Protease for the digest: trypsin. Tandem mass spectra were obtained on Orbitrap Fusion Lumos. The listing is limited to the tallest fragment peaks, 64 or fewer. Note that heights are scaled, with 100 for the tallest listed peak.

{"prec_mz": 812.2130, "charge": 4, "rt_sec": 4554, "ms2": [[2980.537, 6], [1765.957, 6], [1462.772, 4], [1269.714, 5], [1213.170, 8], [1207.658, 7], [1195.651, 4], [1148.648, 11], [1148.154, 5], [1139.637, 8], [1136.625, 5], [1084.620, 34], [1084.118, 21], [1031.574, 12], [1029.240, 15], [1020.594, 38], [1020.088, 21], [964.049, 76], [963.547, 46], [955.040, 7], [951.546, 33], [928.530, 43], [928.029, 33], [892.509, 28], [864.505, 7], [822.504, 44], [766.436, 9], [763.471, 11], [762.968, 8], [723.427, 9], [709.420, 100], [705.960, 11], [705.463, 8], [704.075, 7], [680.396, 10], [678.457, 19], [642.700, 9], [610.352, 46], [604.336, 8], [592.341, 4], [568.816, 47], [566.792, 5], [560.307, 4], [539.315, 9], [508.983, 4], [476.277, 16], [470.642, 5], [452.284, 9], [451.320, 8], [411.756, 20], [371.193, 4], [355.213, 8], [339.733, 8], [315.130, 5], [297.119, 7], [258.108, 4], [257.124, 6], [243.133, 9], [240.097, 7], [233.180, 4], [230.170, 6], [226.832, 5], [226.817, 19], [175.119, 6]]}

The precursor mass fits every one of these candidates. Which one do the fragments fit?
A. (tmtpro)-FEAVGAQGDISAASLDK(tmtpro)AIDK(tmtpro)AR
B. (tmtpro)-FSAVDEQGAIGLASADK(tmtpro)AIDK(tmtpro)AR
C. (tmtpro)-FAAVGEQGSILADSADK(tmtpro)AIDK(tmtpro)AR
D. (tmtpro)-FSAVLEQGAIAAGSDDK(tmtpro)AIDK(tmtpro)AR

D: (tmtpro)-FSAVLEQGAIAAGSDDK(tmtpro)AIDK(tmtpro)AR. b and y ions that find a matching peak: 8 for A, 11 for B, 8 for C and 24 for D.

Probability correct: 99%
Peaks accounted for: y1 (175.119), int. EQ-H2O (240.097), int. LE (243.133), int. QGA (257.124), int. EQ (258.108), int. EQG-H2O (297.119), int. EQG (315.130), y3++ (339.733), int. LEQ (371.193), b1 (452.284), y7+++ (470.642), y8+++ (508.983), b2 (539.315), b3-H2O (592.341), b3 (610.352), y13+++ (642.700), y3 (678.457), y14+++ (680.396), y15+++ (704.075), y7++ (705.463), y7++ M+1 (705.960), b4 (709.420), y8++ (762.968), y8++ M+1 (763.471), b5 (822.504), y11++ (892.509), y12++ (928.029), y12++ M+1 (928.530), b6 (951.546), y13-NH3++ (955.040), y13++ (963.547), y13++ M+1 (964.049), y14++ (1020.088), y14++ M+1 (1020.594), y16++ (1084.118), y16++ M+1 (1084.620), b8 (1136.625), y17-NH3++ (1139.637), y17++ (1148.154), y17++ M+1 (1148.648), b9 (1207.658)